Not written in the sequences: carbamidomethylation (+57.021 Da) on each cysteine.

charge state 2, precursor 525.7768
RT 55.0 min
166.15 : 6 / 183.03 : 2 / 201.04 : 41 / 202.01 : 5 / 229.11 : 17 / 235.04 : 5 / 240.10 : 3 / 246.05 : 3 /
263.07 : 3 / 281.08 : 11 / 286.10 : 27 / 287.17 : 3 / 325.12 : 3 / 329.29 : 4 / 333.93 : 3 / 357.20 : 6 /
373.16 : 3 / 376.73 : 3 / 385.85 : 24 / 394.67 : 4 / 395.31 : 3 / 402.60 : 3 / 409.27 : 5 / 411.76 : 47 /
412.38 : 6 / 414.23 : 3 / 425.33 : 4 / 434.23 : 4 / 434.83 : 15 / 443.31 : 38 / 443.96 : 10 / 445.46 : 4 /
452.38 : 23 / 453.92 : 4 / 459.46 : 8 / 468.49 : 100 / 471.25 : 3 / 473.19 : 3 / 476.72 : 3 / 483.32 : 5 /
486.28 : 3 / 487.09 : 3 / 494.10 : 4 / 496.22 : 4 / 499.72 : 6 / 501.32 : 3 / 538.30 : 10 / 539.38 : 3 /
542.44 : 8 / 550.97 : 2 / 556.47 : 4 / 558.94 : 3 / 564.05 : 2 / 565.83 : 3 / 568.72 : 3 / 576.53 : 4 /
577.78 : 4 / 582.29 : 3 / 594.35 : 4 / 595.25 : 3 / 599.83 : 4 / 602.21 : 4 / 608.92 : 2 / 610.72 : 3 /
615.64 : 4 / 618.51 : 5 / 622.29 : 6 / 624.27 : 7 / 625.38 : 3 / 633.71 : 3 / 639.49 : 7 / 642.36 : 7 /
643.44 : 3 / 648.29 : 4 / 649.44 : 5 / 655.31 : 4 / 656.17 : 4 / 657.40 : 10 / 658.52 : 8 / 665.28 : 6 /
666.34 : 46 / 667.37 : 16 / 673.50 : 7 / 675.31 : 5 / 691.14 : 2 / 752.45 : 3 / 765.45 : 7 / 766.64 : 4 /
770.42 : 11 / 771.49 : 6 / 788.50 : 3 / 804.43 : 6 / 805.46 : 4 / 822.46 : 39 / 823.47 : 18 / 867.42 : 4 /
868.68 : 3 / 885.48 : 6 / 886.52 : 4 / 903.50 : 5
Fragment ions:
| m/z | ion |
|---|---|
| 166.15 | y1 |
| 281.08 | y2 |
| 409.27 | y3 |
| 538.30 | y4 |
| 666.34 | y5 |
| 765.45 | y6 |
| 822.46 | y7 |
| 411.76 | y7(2+) |
| 468.49 | y8(2+) |
| 229.11 | b2 |
| 286.10 | b3 |
| 642.36 | b6 |
| 770.42 | b7 |
| 385.85 | b7(2+) |
| 885.48 | b8 |
| 443.31 | b8(2+) |
| 263.07 | y2-H2O |
| 648.29 | y5-H2O |
| 804.43 | y7-H2O |
| 459.46 | y8-H2O(2+) |
| 752.45 | b7-H2O |
| 867.42 | b8-H2O |
| 201.04 | a2 |
| 539.38 | y4+i |
| 643.44 | b6+i |
| 667.37 | y5+i |
| 766.64 | y6+i |
| 771.49 | b7+i |
| 823.47 | y7+i |
| 886.52 | b8+i |
Ranked matches:
  DLGVKEKDF 99%
Mods: none
Molecular formula: C47H75N11O16
Calculated mass: 1049.5393 Da
Share of listed intensity explained: 62%
Bond coverage: 8 of 8
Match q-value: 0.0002
Taxon: Schizosaccharomyces pombe
Observed mass: 1049.539 Da
Residues the ladder does not order: none

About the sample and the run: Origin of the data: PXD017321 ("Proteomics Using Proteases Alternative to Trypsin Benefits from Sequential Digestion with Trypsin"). Sample: Schizosaccharomyces pombe OY26. Experimental condition: strain: oy26; material: whole cell lysate; extract: in-gel digest with AspN. The proteins were cleaved with Asp-N. Spectra were acquired by CID fragmentation; the instrument was LTQ Orbitrap Elite. Low-resolution MS/MS; allow 0.5 m/z on fragment masses.